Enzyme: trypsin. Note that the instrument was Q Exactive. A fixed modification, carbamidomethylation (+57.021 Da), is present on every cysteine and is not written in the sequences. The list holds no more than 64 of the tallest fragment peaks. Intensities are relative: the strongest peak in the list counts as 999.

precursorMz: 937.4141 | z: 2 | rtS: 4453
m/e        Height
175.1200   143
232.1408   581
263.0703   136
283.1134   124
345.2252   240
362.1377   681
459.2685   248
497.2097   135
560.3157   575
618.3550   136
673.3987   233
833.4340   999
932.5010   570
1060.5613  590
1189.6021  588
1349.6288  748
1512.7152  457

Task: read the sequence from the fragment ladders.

The 2+ precursor ion, m/z 937.4141, has neutral mass 1872.814 Da.

y series (read from the C-terminus; start 19.018, water plus a proton):
y1 175.1200: +156.1022 = R
y2 232.1408: +57.0208 = G
y3 345.2252: +113.0844 = L/I
y4 459.2685: +114.0433 = N
y5 560.3157: +101.0472 = T
y6 673.3987: +113.0830 = L/I
y7 833.4340: +160.0353 = C(+57.02)
y8 932.5010: +99.0670 = V
y9 1060.5613: +128.0603 = Q
y10 1189.6021: +129.0408 = E
y11 1349.6288: +160.0267 = C(+57.02)
Spacing between the final y ion and MH+: 524.19 = residues left unassigned

These singly charged ions give only part of the sequence: {524.19}CEQVCLTNLGR. Any L could be I.

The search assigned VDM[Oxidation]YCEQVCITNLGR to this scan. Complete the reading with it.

VDM[Oxidation]Y accounts for the 524.19 gap (calc. 524.194).
Total: 1872.817 Da calculated, 1872.814 Da from the precursor.

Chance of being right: 99%
Marked peaks:
175.1200: y1
232.1408: y2
263.0703: int(DM[Oxidation])
345.2252: y3
362.1377: b3
459.2685: y4
560.3157: y5
673.3987: y6
833.4340: y7
932.5010: y8
1060.5613: y9
1189.6021: y10
1349.6288: y11
1512.7152: y12